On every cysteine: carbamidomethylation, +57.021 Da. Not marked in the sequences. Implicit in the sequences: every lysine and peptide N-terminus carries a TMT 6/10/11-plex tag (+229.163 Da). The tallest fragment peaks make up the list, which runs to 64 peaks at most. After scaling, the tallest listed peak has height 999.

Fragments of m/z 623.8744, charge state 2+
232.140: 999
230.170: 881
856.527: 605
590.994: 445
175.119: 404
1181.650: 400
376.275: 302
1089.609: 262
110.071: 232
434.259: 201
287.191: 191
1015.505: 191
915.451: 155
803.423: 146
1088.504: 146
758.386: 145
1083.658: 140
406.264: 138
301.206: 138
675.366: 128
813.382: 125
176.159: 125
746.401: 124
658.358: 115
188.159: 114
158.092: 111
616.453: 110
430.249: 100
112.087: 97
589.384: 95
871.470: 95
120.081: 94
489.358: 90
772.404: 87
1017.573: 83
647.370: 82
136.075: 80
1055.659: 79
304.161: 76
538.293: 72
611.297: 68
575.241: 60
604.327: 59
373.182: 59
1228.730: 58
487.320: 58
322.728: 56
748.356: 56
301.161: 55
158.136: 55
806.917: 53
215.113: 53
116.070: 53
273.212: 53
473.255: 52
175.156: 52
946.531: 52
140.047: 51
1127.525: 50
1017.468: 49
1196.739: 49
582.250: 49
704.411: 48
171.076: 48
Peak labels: 230.170 [cleaved tag], 376.275 [y1], 301.206 [b1], 658.358 [b4], 430.249 [b2], 589.384 [y3], 871.470 [b6], 772.404 [b5], 273.212 [a1], 946.531 [y6], 704.411 [y4]
Leading candidate: AEIDNVK 75%

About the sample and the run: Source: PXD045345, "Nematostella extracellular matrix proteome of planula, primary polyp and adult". The sample was sourced from Nematostella vectensis. Conditions of this sample: material: decellularized mesoglea (extracellular matrix). Proteins were digested with trypsin. The mass spectrometer was Q Exactive.